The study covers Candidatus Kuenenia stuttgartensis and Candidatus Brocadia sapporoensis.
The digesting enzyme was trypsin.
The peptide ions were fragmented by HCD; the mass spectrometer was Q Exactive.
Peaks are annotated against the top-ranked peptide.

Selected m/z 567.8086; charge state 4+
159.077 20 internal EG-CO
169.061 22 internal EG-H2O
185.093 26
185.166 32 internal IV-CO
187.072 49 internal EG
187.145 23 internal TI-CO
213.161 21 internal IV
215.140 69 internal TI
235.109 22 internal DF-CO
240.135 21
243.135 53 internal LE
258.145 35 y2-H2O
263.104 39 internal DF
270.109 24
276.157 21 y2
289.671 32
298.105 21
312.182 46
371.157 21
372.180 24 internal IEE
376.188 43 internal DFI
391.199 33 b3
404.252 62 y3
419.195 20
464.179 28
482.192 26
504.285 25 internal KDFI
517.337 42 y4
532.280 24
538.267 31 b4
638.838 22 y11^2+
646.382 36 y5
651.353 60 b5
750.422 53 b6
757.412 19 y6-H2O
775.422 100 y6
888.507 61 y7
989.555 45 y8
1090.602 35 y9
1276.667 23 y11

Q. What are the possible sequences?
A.
1) FKDFIVLEGETTIEEIKEK (confident, 99%)